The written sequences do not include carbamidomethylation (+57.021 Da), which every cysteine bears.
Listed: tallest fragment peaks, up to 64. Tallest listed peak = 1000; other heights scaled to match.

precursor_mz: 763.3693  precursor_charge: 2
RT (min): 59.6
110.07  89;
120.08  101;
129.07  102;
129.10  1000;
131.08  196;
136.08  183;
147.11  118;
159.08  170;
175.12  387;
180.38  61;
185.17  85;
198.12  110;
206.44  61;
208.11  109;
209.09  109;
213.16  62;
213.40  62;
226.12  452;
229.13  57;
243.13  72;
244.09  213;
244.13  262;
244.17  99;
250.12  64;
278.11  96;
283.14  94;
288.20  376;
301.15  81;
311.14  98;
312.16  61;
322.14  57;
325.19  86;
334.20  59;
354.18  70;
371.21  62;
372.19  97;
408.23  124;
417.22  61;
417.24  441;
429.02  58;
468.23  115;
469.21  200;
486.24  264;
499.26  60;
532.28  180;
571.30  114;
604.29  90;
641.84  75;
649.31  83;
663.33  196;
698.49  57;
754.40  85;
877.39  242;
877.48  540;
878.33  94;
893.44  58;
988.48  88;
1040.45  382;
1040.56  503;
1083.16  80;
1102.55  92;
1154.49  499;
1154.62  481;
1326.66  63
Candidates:
1. AGDKNYITMDELR (confidence 99%)
Formula: C64H104N18O23S
Theoretical neutral mass: 1524.7242 Da
Precursor error: -0.1 ppm
Matched intensity: 25%
Bonds covered: 8 of 12
Protein's organism: Homo sapiens
Precursor neutral mass: 1524.724 Da
Order taken from the database: A1-G2, Y6-M9
Interpreted peaks:
- b2, 129.07
- imm(Y), 136.08
- y1, 175.12
- b3, 244.09
- y2, 288.20
- int(GDK), 301.15
- b4-H2O, 354.18
- b4, 372.19
- y3, 417.24
- b5-H2O, 468.23
- b5-NH3, 469.21
- b5, 486.24
- y4, 532.28

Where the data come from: Species of origin: Homo sapiens. Conditions of this sample: clinical group: histologically normal; time: adult; material: colon; extract: SDS-PAGE gel protein fractionation; method: gel fractionation, LTQ Orbitrap Elite; fraction: 09. Fragmentation used: HCD.